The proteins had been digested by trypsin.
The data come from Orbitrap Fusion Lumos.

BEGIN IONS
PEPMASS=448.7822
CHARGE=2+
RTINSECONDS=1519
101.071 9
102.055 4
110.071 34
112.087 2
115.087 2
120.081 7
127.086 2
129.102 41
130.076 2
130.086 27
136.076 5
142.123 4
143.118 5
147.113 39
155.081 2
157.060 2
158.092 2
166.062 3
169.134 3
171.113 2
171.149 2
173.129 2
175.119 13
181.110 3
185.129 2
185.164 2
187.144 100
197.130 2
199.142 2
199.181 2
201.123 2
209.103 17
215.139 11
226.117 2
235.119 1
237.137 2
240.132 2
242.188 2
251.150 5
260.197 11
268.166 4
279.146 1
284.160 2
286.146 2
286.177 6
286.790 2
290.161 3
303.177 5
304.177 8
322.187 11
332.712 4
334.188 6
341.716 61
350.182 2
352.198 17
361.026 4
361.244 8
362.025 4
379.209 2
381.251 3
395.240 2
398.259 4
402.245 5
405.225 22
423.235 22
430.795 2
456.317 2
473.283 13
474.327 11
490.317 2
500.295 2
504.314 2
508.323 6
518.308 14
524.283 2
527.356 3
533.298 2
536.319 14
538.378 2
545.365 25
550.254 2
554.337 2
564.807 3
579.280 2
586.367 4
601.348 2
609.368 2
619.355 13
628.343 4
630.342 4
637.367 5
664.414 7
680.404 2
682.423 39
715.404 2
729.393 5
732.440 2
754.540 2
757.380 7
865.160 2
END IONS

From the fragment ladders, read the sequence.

Precursor (2+) at m/z 448.7822: neutral mass 895.550 Da.

In the y series, reading runs from the C-terminus and begins at water plus a proton (19.018):
y1 147.113: +128.095 = K
y2 260.197: +113.084 = L/I
y3 361.244: +101.047 = T
y4 474.327: +113.083 = L/I
y5 545.365: +71.038 = A
y6 682.423: +137.058 = H
Step from the final y ion to the whole peptide (MH+): 214.13 = tentatively L/I + T, order unknown

b series, reading in from the N-terminus, initial value a proton (1.007):
b2 215.139: +214.132 = tentatively L/I + T, order unknown
b3 352.198: +137.059 = H
b4 423.235: +71.037 = A
b5 536.319: +113.084 = L/I
b6 637.367: +101.048 = T
What remains between the final b ion and the whole peptide (MH+, less water)? 241.18 = tentatively K + L/I, order unknown

What the steps support is (214.132 Da)HALTLK; they leave the rest open. Each L may be isoleucine.

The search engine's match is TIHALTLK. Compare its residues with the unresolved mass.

214.132: TI, 214.132 by calculation
Calculated mass 895.549 Da; observed 895.550 Da.

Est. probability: 0.99
Fragment matches: 110.07 -> imm H; 129.10 -> y1-H2O; 130.09 -> y1-NH3; 147.11 -> y1; 181.11 -> internal HA-CO; 185.13 -> internal AL; 187.14 -> a2; 197.13 -> b2-H2O; 209.10 -> internal HA; 215.14 -> b2; 242.19 -> y2-H2O; 251.15 -> internal IH; 260.20 -> y2; 268.17 -> internal ALT-H2O; 286.18 -> internal ALT; 322.19 -> internal IHA; 332.71 -> y6-H2O(2+); 334.19 -> b3-H2O; 341.72 -> y6(2+); 352.20 -> b3; 361.24 -> y3; 395.24 -> a4; 398.26 -> y7(2+); 405.23 -> b4-H2O; 423.24 -> b4; 456.32 -> y4-H2O; 474.33 -> y4; 508.32 -> a5; 518.31 -> b5-H2O; 527.36 -> y5-H2O; 536.32 -> b5; 545.37 -> y5; 609.37 -> a6; 619.36 -> b6-H2O; 637.37 -> b6; 664.41 -> y6-H2O; 682.42 -> y6; 732.44 -> b7-H2O